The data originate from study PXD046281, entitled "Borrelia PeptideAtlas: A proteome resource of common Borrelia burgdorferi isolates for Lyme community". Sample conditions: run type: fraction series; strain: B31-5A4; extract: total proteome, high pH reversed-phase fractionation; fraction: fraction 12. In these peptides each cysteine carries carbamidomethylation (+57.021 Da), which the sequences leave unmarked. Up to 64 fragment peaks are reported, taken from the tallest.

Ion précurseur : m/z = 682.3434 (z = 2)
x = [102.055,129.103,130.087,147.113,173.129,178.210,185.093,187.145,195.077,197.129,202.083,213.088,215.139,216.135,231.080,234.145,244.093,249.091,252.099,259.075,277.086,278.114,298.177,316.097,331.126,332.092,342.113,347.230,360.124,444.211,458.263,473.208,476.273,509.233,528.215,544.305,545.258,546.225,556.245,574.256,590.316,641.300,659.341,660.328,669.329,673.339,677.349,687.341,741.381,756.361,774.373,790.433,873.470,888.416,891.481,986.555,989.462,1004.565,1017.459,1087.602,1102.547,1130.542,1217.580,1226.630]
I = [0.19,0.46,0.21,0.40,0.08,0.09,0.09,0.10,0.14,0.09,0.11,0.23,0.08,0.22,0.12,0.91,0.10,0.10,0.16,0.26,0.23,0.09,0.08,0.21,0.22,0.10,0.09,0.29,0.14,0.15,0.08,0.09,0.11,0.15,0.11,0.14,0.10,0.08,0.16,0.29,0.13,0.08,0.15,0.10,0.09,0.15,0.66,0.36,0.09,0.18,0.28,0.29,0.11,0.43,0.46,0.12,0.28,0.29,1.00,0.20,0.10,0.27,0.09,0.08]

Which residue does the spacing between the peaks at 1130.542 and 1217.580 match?
The match is serine (S): gap 87.038, residue mass 87.032.

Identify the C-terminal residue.
That is lysine (K).

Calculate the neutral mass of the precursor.
It is 1362.672 Da, since (m/z − 1.00728) × 2 gives that value.

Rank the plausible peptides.
HDFLIFN(+0.98)ELSK (confidence 90%)

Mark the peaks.
147.113  y1 +K
234.145  y2 +S
347.230  y3 +L
476.273  y4 +E
1226.630  y10
888.416  b7
1017.459  b8 +E
509.233  b8²⁺
1130.542  b9 +L
1217.580  b10 +S
129.103  y1-H2O
130.087  y1-NH3
216.135  y2-H2O
458.263  y4-H2O
574.256  y5-NH3
989.462  a8
1102.547  a9
673.339  prec-H2O²⁺
102.055  Imm-E

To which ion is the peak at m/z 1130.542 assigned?
Ion: b9. m/z: 1130.542. Corresponds to the first 9 residues (HDFLIFNEL), charge 1+.